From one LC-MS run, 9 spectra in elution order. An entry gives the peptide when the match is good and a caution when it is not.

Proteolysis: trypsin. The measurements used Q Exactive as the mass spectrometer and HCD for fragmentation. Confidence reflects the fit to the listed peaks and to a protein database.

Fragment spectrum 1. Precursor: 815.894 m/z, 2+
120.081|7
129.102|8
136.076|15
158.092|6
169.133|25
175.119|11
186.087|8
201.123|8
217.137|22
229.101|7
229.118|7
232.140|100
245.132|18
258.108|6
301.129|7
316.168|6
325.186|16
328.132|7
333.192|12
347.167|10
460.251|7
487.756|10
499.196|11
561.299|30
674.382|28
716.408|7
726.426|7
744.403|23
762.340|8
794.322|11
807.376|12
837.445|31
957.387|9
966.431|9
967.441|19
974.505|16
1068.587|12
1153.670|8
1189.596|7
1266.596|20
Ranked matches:
1) C[Pyro-carbamidomethyl]LANGGTHYITLDGR (fair, 70%)
Fragment assignments: y1 175.119; y2 232.140; y3 347.167; y4 460.251; y5 561.299; y6 674.382; y7 837.445; y8 974.505; y8^2 487.756; y11 1189.596; b3 328.132; b5 499.196; b8 794.322; b9 957.387; y1-NH3 158.092; b12-H2O 1266.596; a2 229.101; prec-NH3^2 807.376; internal AN 186.087; internal LD-CO 201.123; internal LD 229.118; internal HY 301.129; imm Y 136.076

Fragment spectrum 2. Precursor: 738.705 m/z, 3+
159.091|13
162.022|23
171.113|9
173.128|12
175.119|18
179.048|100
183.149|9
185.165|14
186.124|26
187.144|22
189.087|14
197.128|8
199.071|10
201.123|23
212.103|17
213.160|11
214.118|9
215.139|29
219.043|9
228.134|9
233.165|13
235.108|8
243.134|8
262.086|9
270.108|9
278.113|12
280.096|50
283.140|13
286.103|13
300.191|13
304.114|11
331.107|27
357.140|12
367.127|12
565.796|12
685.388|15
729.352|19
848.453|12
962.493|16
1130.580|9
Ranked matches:
1) STGKPTLYNVSLVLSDTASTC[Carbamidomethyl] (good, 90%)
Modified residues: carbamidomethylation on C21 | Share of listed intensity explained: 42% | Cleavage: one end was not made by the enzyme | Residues whose order the peaks leave open: S1-T2, G3-L7, V10-A18
Fragment assignments: y1 179.048; y2 280.096; y3 367.127; b2 189.087; b7 685.388; b8 848.453; b9 962.493; y2-H2O 262.086; b11-H2O 1130.580; b11-H2O^2 565.796; internal SDT-H2O 286.103; internal VSL 300.191; internal SDT 304.114

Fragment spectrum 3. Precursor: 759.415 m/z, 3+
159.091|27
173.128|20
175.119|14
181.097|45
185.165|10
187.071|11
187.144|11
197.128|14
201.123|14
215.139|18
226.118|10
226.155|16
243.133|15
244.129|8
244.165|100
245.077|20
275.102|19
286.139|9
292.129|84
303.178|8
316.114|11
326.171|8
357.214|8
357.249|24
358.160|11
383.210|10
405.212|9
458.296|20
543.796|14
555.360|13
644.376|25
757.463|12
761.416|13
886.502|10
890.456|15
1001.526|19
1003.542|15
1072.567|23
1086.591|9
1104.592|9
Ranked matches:
1) YQIDKLELTVADELWTLPK isolated at M+1 (firm, 99%)
Modified residues: none | Share of listed intensity explained: 84% | Residues whose order the peaks leave open: Y1-Q2, D4-L6, P18-K19
Fragment assignments: y2 244.165; y3 357.249; y4 458.296; y5 644.376; y6 757.463; y7 886.502; y8 1001.526; y9 1072.567; b2 292.129; b3 405.212; b6 761.416; b7 890.456; b8 1003.542; b9 1104.592; y2-H2O 226.155; b2-NH3 275.102; b9-H2O 1086.591; b9-H2O^2 543.796; internal TV-CO 173.128; internal AD 187.071; internal LT-CO 187.144; internal LT-H2O 197.128; internal TV 201.123; internal LT 215.139; internal LE 243.133; internal DK 244.129; internal DE 245.077; internal VAD 286.139; internal ADE 316.114; internal IDK 357.214; internal DEL 358.160; imm W 159.091

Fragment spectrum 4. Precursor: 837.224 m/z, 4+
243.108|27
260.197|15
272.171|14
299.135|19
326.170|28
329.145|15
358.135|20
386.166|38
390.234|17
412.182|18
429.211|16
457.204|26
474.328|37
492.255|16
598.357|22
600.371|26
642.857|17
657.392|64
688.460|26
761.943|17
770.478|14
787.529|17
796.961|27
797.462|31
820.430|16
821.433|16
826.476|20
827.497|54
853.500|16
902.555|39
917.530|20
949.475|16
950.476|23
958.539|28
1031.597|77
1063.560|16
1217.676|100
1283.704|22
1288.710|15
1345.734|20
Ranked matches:
1) AKELGVKPLATWVAGALAGVEPEVMGLGPIAATK isolated at M+1 (good, 90%)
Modified residues: none | Share of listed intensity explained: 42% | Residues whose order the peaks leave open: A1-V6, K7-A16, A18-G19, V20-E21, P22-V24, P29-I30, A31-K34
Fragment assignments: y4 390.234; y6 600.371; y7 657.392; y8 770.478; y9 827.497; y10 958.539; y13 1283.704; b6 598.357; b16^2 796.961; b17^2 853.500; b19^2 917.530; b21^2 1031.597; internal VEP 326.170; b16^2 13C 797.462

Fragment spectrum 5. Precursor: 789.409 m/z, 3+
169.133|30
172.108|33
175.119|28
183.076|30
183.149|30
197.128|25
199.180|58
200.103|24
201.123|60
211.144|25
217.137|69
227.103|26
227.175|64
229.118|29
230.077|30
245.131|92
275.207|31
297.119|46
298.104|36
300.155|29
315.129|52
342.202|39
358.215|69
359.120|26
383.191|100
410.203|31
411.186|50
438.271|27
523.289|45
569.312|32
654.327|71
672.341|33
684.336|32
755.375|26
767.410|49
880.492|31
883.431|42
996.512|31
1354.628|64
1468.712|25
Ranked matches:
1) QADIIMILINDELQADMYKK isolated at M+1 (firm, 98%)
Modified residues: none | Share of listed intensity explained: 83% | Residues whose order the peaks leave open: Q1-A2, I4-M6, N10-E12
Fragment assignments: y2 275.207; y3 438.271; y4 569.312; y5 684.336; y6 755.375; y7 883.431; y8 996.512; y11 1354.628; b2 200.103; b3 315.129; b6 672.341; b2-NH3 183.076; b3-H2O 297.119; b3-NH3 298.104; b4-H2O 410.203; b4-NH3 411.186; b5-H2O 523.289; b6-H2O 654.327; b7-H2O 767.410; b8-H2O 880.492; a2 172.108; internal II-CO 199.180; internal DI-CO 201.123; internal IM-CO 217.137; internal II 227.175; internal DI 229.118; internal ND 230.077; internal IM 245.131; internal ADI 300.155; internal DII 342.202; internal IIM 358.215; internal NDE 359.120

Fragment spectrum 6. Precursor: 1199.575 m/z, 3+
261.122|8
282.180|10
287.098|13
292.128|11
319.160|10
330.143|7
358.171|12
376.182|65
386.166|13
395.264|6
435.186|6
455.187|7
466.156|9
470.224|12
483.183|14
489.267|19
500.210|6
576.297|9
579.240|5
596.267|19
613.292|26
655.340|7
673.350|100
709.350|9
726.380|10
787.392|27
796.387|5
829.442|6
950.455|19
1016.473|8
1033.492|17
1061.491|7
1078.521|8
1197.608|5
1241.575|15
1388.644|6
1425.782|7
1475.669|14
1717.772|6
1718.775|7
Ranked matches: unassigned

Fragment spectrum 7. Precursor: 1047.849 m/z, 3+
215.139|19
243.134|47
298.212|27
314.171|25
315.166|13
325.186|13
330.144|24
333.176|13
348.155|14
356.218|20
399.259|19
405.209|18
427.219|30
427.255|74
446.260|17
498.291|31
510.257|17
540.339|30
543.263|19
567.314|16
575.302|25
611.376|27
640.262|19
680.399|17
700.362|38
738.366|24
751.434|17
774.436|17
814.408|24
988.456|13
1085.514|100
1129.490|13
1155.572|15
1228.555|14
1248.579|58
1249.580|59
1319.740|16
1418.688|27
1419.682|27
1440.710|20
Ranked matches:
1) AIIEIAYSAPLTDTMMGIYPSYYELEGK isolated at M+2 (good, 90%)
Modified residues: none | Share of listed intensity explained: 75% | Residues whose order the peaks leave open: A1-I3, S8-M16, G17-I18, S21-Y22, E26-K28
Fragment assignments: y3 333.176; y4 446.260; y5 575.302; y6 738.366; y8 988.456; y9 1085.514; y9^2 543.263; y10 1248.579; y12 1418.688; b3 298.212; b4 427.255; b5 540.339; b6 611.376; b7 774.436; y3-H2O 315.166; a4 399.259; internal LT 215.139; internal IE 243.134; internal EIA 314.171; internal YPS-H2O 330.144; internal YPS 348.155; internal IIE 356.218; internal PLTD 427.219; internal PSYYE 640.262; y10 13C 1249.580; y12 13C 1419.682

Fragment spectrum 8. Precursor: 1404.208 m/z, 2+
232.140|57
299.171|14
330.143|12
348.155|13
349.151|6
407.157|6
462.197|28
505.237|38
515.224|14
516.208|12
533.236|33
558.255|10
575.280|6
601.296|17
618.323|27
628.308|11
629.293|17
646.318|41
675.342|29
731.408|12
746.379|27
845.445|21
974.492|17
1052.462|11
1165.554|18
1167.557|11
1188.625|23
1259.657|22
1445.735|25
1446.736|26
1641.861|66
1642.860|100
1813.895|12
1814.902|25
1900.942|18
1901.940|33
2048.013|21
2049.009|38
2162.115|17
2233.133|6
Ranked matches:
1) IPSYNALFSGDPVWATLEVAGLGTDGR isolated at M+1 (firm, 99%)
Modified residues: none | Share of listed intensity explained: 91% | Residues whose order the peaks leave open: I1-N5, G10-D11, P12-V13, T16-L17, G23-D25, G26-R27
Fragment assignments: y2 232.140; y5 505.237; y6 618.323; y7 675.342; y8 746.379; y9 845.445; y10 974.492; y12 1188.625; y13 1259.657; y14 1445.735; y16 1641.861; y18 1813.895; y19 1900.942; y20 2048.013; b5 575.280; b6 646.318; b11 1165.554; y3-NH3 330.143; y6-NH3 601.296; b5-NH3 558.255; b6-H2O 628.308; b6-NH3 629.293; b17-H2O 1814.902; internal NAL 299.171; internal PSY 348.155; internal YNA 349.151; internal FSGD 407.157; internal PSYN 462.197; internal PSYNA 533.236; y14 13C 1446.736; y16 13C 1642.860; y19 13C 1901.940; y20 13C 2049.009

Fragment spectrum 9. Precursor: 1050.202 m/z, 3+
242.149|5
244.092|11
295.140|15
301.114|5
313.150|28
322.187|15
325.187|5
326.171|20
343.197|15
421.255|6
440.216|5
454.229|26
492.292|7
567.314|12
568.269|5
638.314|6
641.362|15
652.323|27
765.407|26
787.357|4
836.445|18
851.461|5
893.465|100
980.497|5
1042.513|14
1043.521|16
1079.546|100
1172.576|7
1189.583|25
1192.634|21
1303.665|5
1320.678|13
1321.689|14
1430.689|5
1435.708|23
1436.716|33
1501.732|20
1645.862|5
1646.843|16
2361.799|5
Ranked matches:
1) AAIKEQTGQDFPTNPIDQLWGAIC[Carbamidomethyl]AVFR isolated at M+2 (firm, 98%)
Modified residues: carbamidomethylation on C24 | Share of listed intensity explained: 91% | Residues whose order the peaks leave open: A1-Q6, T7-D10, P12-N14, P15-I16, F27-R28
Fragment assignments: y2 322.187; y3 421.255; y4 492.292; y5 652.323; y6 765.407; y7 836.445; y8 893.465; y9 1079.546; y10 1192.634; y11 1320.678; y12 1435.708; y14 1645.862; b6 641.362; b10 1042.513; b11 1189.583; b14 1501.732; y11-NH3 1303.665; prec-H2O^3 1043.521; internal QL 242.149; internal QD 244.092; internal PTN-H2O 295.140; internal GQD 301.114; internal PTN 313.150; internal NPI 325.187; internal PID 326.171; internal NPID 440.216; internal PIDQ 454.229; internal PIDQL 567.314; internal PTNPID 638.314; y11 13C 1321.689; y12 13C 1436.716